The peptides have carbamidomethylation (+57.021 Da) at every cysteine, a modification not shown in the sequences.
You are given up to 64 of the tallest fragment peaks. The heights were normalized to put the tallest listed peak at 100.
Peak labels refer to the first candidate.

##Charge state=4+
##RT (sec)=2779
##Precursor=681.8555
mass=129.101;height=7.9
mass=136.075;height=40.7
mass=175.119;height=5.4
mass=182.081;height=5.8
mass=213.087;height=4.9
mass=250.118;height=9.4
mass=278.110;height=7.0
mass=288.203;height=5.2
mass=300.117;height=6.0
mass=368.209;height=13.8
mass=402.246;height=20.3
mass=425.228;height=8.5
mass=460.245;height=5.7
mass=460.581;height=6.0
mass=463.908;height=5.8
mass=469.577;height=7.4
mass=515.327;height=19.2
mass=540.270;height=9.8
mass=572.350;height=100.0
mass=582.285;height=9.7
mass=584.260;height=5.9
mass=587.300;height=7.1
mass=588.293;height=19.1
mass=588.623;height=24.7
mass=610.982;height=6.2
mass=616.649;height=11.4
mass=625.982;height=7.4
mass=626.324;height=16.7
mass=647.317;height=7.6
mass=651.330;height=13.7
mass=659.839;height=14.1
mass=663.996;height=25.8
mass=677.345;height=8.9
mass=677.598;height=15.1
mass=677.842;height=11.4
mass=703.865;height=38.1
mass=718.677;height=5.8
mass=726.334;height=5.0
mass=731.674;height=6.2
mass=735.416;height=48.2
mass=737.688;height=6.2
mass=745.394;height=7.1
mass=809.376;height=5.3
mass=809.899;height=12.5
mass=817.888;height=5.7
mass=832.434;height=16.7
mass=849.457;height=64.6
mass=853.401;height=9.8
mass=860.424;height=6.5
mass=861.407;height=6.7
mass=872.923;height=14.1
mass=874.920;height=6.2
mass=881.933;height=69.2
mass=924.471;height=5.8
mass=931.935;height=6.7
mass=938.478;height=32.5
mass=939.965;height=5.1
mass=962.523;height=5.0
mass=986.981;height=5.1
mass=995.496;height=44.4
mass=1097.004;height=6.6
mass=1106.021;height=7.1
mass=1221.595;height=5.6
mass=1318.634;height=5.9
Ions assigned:
m/z 175.119: y1
m/z 288.203: y2
m/z 402.246: y3
m/z 515.327: y4
m/z 572.350: y5
m/z 735.416: y6
m/z 368.209: y6^2+
m/z 849.457: y7
m/z 425.228: y7^2+
m/z 659.839: y12^2+
m/z 587.300: b5
m/z 853.401: b7
m/z 647.317: b11^2+
m/z 703.865: b12^2+
m/z 469.577: b12^3+
m/z 809.899: b14^2+
m/z 540.270: b14^3+
m/z 881.933: b16^2+
m/z 588.293: b16^3+
m/z 938.478: b17^2+
m/z 625.982: b17^3+
m/z 995.496: b18^2+
m/z 663.996: b18^3+
m/z 832.434: y7-17
m/z 651.330: y12-17^2+
m/z 872.923: b16-18^2+
m/z 986.981: b18-17^2+
m/z 677.345: p-18^4+
m/z 677.598: p-17^4+
m/z 213.087: int PD
m/z 250.118: int NY-28
m/z 278.110: int NY
m/z 300.117: int PDS
m/z 136.075: immonium Y
m/z 588.623: b16^3+ isotope
Ranking:
1. KETEVHEKPSQLPDSGLNYGLNIR, probability 99%
Mods: none
Calculated monoisotopic mass: 2723.3879 Da
Mass error: +1.8 ppm
Matched intensity: 79%
Backbone bonds with an ion: 13 of 23
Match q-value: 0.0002
Organism: Schizosaccharomyces pombe
Measured neutral mass: 2723.393 Da
Order taken from the database: K1-V5, H6-E7, K8-Q11, P13-D14, S15-G16

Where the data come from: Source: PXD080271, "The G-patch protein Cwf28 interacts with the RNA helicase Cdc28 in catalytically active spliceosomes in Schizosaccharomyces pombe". Taxon: Schizosaccharomyces pombe. Experimental condition: strain: h- cwf28-TAP::KanMX4; genotype: Cwf28 C-terminally TAP-tagged; material: tandem affinity purification eluate from cells; treatment: bait: Cwf28-TAP; medium: YE + 5S, 32 °C; extract: tandem affinity purification, tryptic digest. Enzymatic digestion was performed using trypsin. Recorded with HCD fragmentation (instrument: LTQ Orbitrap Elite).